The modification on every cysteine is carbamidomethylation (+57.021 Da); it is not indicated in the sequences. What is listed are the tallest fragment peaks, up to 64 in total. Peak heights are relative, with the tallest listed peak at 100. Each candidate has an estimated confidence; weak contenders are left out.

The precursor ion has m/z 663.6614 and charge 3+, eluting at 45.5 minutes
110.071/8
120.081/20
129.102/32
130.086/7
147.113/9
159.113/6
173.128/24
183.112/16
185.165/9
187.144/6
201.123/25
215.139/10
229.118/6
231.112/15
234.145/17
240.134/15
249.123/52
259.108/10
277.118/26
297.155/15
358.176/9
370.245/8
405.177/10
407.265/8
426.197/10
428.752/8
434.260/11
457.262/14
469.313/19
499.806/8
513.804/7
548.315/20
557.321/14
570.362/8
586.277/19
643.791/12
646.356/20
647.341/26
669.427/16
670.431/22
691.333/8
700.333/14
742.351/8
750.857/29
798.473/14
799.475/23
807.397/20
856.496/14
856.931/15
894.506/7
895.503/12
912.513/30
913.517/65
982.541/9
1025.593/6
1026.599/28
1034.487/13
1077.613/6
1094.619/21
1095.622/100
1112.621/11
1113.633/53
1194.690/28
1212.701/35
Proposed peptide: EFVLTLDHSNFHDTVSK (almost certain)
Molecular formula: C89H133N23O29; Share of listed intensity explained: 28%; Backbone bonds with an ion: 10 of 16; Order not fixed by the main ion series: E1-F2, S9-D13, T14-V15
Annotated peaks:
147.113,y1+
234.145,y2+
434.260,y4+
1034.487,y9+
586.277,y10++
643.791,y11++
700.333,y12++
750.857,y13++
807.397,y14++
856.931,y15++
277.118,b2+
129.102,y1-H2O+
130.086,y1-NH3+
691.333,y12-H2O++
259.108,b2-H2O+
358.176,b3-H2O+
249.123,a2+
110.071,immonium H
120.081,immonium F

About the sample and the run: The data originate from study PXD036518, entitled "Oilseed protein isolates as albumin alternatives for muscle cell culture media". The protease here was trypsin. The spectra come from Orbitrap Exploris 480, and fragmentation was by HCD.